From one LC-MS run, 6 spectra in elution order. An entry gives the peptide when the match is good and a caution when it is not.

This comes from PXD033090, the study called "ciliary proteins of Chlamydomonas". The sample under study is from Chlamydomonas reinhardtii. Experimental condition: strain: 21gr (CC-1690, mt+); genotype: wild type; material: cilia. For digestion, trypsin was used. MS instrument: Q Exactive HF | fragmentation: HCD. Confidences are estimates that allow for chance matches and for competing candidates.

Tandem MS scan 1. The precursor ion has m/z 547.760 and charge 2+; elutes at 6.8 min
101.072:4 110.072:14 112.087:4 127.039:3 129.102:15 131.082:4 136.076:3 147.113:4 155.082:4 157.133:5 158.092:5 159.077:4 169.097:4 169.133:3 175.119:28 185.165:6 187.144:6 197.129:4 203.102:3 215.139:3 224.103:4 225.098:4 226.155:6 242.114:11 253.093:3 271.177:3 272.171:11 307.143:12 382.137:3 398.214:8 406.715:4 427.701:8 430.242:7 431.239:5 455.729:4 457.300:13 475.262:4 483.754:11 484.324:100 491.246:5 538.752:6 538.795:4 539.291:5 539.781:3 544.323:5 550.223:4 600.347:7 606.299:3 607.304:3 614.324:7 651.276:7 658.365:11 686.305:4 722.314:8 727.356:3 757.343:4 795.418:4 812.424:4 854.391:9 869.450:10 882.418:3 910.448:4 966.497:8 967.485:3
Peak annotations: y1 +K 147.11, y2 +C(+57.02) 307.14, y5 +GAD 550.22, y6 +T 651.28, y7 +A 722.31, b2 +AS 159.08, y1-H2O 129.10, b3-H2O 242.11, a2 131.08, p-H2O^2+ 538.75
Likeliest peptide: ASTLATGADC(+57.02)K (probable)
Cleavages seen: 6 of 10
Measured neutral mass: 1093.505 Da
Order not fixed by the main ion series: A1-S2, T3-L4, G7-D9

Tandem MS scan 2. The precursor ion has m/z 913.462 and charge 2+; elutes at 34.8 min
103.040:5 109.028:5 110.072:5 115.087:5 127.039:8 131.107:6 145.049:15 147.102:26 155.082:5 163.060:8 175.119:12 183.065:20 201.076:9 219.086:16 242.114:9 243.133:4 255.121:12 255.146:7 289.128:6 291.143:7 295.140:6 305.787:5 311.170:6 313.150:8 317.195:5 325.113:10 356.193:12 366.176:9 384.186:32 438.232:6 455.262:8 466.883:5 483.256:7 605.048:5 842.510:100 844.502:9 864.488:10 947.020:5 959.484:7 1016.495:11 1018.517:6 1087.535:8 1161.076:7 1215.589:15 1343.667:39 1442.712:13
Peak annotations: y1 +R 175.12, y11 959.48, y12 +G 1016.50, y13 +A 1087.54, y15 +GA 1215.59, y17 +GA 1343.67, y18 +V 1442.71, b2 +PG 155.08, b3 +S 242.11, b4 +A 313.15, b5 +A 384.19, b6 +V 483.26, y4-NH3 455.26, b4-H2O 295.14, b5-H2O 366.18, a5 356.19
Likeliest peptide: PGSAAVGAGAAGGGGSAGTSPIR (probable)
Cleavages seen: 10 of 22
Measured neutral mass: 1824.909 Da
Order not fixed by the main ion series: P1-G2, G7-A8, G9-A10, G13-I22

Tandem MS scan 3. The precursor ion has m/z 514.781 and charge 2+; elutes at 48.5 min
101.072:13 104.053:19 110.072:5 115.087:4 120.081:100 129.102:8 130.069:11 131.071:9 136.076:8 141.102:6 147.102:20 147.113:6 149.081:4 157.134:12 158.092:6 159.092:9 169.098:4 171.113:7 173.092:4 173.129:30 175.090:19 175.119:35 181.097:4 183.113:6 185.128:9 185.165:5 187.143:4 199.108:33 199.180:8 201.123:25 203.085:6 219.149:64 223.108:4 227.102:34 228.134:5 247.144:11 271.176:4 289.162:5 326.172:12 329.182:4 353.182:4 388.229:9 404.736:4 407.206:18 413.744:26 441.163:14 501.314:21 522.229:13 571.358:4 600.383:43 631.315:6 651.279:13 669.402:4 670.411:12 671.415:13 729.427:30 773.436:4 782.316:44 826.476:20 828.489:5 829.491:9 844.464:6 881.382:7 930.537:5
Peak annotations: y1 +R 175.12, y2 +N 289.16, y3 +V 388.23, y4 +L 501.31, y5 +V 600.38, y6 +E 729.43, y7 +P 826.48, y7^2+ 413.74, b2 +MA 203.09, y1-NH3 158.09, y7-H2O^2+ 404.74, a2 175.09, internal PEV 326.17, M immonium 104.05
Likeliest peptide: MAPEVLVNR (secure)
Cleavages seen: 7 of 8
Measured neutral mass: 1027.547 Da
Order not fixed by the main ion series: M1-A2

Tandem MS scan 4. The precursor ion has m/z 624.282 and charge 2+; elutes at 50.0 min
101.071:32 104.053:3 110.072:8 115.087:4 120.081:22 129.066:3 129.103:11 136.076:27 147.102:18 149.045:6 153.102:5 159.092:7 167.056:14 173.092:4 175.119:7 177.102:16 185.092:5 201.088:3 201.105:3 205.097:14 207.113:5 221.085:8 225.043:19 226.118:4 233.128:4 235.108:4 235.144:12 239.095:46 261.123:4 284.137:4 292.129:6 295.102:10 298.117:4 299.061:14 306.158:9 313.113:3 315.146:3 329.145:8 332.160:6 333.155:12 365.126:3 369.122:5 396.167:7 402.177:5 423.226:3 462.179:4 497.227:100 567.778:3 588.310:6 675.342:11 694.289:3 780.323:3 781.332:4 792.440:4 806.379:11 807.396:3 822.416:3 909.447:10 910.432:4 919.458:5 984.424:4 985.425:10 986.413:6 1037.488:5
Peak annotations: y1 +R 175.12, y2 +M 306.16, y7 780.32, y9 +GF 984.42, a2 235.14, M immonium 104.05, F immonium 120.08, Y immonium 136.08, y7 M+1 781.33, y9 M+1 985.43
Likeliest peptide: VYGFSSNADMR via the M+1 peak (uncertain)
Measured neutral mass: 1246.549 Da (M+1 peak)

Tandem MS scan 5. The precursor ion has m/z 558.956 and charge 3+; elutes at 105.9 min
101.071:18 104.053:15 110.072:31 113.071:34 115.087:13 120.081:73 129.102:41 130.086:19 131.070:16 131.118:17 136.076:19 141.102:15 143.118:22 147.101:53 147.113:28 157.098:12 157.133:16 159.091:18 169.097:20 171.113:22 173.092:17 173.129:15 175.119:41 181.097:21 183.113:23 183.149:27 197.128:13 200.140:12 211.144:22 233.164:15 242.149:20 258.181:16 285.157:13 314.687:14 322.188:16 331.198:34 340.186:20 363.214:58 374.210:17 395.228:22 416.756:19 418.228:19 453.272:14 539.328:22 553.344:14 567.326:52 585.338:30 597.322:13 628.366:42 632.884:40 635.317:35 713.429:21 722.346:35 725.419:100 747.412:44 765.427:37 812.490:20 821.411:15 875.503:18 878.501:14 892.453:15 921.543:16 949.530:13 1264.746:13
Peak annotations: y1 +R 175.12, y2 +F 322.19, y5 +PSE 635.32, y6 +S 722.35, y7 +V 821.41, y8 +A 892.45, b2 +AT 173.09, F immonium 120.08
Likeliest peptide: ATVDNPAIAVSPSEFR via the M+1 peak (probable)
Cleavages seen: 7 of 15
Measured neutral mass: 1673.846 Da (M+1 peak)
Order not fixed by the main ion series: A1-T2, V3-I8, P12-E14

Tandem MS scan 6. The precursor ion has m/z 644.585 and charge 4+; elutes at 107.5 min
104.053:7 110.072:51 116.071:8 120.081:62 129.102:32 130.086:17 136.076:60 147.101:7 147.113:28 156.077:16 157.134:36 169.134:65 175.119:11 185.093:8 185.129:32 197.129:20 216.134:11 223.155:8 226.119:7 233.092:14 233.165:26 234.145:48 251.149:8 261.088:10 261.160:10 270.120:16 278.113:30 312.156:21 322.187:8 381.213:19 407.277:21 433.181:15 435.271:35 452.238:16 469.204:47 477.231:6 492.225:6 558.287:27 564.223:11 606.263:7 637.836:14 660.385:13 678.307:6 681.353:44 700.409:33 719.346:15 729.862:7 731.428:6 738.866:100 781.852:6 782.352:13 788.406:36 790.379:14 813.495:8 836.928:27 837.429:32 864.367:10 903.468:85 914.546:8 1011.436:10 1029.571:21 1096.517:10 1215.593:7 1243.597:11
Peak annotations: y1 +K 147.11, y2 +S 234.15, y3 +F 381.21, y12^2+ 637.84, y13^2+ +S 681.35, y14^2+ +D 738.87, y15^2+ +V 788.41, y16^2+ +P 836.93, y16^3+ 558.29, b2 +LA 185.13, b4 +LH 435.27, b7 +PGA 660.39, b10 +AGD 903.47, b10^2+ 452.24, y1-H2O 129.10, y1-NH3 130.09, y2-H2O 216.13, y14-H2O^2+ 729.86, a2 157.13, a4 407.28, internal PV-CO 169.13, internal PV 197.13, internal LH-CO 223.16, internal PGA 226.12, internal LF-CO 233.17, internal LH 251.15, internal LF 261.16, internal DPV 312.16, internal ALH 322.19, internal PGAAGD 469.20, H immonium 110.07, F immonium 120.08, y16^2+ M+1 837.43
Likeliest peptide: LALHPGAAGDPVDSGGGPRPVC(+57.02)LFSK (probable)
Cleavages seen: 11 of 25
Measured neutral mass: 2574.311 Da
Order not fixed by the main ion series: L1-A2, L3-H4, P5-A7, A8-D10, G15-L23